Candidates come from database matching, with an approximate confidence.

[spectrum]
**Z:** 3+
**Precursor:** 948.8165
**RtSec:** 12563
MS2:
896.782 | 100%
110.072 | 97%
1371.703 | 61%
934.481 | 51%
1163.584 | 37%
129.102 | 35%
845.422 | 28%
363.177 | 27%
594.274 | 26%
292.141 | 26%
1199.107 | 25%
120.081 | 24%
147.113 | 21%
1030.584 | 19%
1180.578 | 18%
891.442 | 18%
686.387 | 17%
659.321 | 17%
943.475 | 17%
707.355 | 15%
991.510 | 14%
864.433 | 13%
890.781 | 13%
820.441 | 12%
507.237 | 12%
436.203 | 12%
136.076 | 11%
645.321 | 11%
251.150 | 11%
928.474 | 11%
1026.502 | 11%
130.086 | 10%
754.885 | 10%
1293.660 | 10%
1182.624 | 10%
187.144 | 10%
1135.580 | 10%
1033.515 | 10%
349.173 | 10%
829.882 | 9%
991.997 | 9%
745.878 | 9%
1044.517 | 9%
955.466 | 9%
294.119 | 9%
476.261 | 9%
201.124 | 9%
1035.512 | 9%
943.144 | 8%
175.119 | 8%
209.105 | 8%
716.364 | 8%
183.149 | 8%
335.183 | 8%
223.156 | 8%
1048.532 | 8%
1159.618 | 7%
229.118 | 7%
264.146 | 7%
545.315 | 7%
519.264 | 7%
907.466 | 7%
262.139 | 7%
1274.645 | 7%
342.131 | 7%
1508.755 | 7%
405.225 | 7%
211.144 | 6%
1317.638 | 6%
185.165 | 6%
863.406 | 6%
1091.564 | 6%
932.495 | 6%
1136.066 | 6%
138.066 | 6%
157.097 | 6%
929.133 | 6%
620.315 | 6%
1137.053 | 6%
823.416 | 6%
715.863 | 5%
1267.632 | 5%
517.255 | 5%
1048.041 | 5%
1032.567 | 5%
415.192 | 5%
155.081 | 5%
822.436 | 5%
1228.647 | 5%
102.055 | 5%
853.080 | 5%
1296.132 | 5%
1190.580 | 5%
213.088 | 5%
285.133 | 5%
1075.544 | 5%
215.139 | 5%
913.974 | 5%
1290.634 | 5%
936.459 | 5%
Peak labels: 102.055 E immonium; 110.072 H immonium; 120.081 F immonium; 129.102 a1; 130.086 y1-NH3; 147.113 y1; 155.081 PG internal; 157.097 b1; 183.149 PI-CO internal; 201.124 SI internal; 209.105 HA internal; 211.144 PI internal; 213.088 PD internal; 229.118 EV internal; 262.139 y2; 285.133 FH internal; 292.141 PGH internal; 342.131 PDE internal; 349.173 y3; 363.177 PGHA internal; 436.203 y4; 507.237 y5; 519.264 b5; 594.274 y6; 707.355 y7; 745.878 y14-H2O 2+; 754.885 y14 2+; 820.441 y8; 845.422 y24 3+; 864.433 y25 3+; 896.782 y26 3+; 943.144 prec-NH3 3+; 943.475 prec-NH3 3+ M+1; 1026.502 y19-NH3 2+; 1030.584 y10; 1091.564 y20 2+; 1159.618 y11; 1163.584 y22 2+; 1190.580 y23-NH3 2+; 1199.107 y23 2+; 1267.632 y24 2+; 1274.645 y12; 1296.132 y25 2+; 1371.703 y13; 1508.755 y14
Best candidate: (+43.01)-LPGHAGSINEVAFHPDEPIIISASSDK - confident
Calculated mass: 2843.4090 Da | Error: +6.6 ppm | Share of listed intensity explained: 61% | Bond coverage: 19 of 26 | Source protein: U5 small nuclear ribonucleoprotein 40 kDa protein (SNRNP40, Q96DI7) | Residues: 323-349 | Organism: Homo sapiens | Precursor neutral mass: 2843.428 Da | Residues whose order the peaks leave open: G6-S7, I8-F13, P18-I19

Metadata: Sample species: Homo sapiens. Experimental condition: material: cell line; strain: SNU119. Digested with trypsin. Fragmentation was done with HCD.